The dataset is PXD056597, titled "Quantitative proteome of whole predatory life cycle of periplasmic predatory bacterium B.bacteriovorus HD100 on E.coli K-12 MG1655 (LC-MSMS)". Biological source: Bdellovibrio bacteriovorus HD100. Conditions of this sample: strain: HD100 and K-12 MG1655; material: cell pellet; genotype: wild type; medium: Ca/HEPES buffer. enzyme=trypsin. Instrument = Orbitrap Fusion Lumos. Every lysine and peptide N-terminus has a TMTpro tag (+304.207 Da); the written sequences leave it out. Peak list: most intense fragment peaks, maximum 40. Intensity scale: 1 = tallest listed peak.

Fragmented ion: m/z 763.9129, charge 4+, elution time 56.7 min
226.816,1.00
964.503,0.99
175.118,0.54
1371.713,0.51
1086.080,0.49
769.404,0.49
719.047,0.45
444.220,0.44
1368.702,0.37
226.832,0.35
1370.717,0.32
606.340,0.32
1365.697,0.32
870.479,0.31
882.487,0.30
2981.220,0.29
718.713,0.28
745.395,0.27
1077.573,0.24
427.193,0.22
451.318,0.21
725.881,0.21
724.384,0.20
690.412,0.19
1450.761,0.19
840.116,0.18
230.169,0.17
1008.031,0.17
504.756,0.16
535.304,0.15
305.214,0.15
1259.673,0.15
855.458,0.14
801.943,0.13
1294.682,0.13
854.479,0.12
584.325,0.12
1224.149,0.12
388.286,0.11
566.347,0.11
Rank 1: TEAYIPPREQIPGEQYKPGDR [good]
Modifications: only the fixed ones; Monoisotopic mass: 3051.6275 Da; Mass error: -1.6 ppm; Bond coverage: 9 of 20; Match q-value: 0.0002; Protein match: Transcription termination/antitermination protein NusA (nusA, Q6MMS7); Protein positions: 163-183; Order taken from the database: T1-E2, P6-Q10, P12-E14, Q15-K17, P18-D20
Peak labels: 175.118: y1, 305.214: intact tag, 427.193: y4-NH3, 444.220: y4, 535.304: b2, 584.325: y7²⁺, 606.340: b3, 724.384: y16³⁺, 725.881: y10²⁺, 745.395: b10²⁺, 769.404: b4, 801.943: b11²⁺, 840.116: y19³⁺, 870.479: b17³⁺, 882.487: b5, 1077.573: y16-NH3²⁺, 1086.080: y16²⁺, 1224.149: y18²⁺, 1259.673: y19²⁺, 1450.761: y10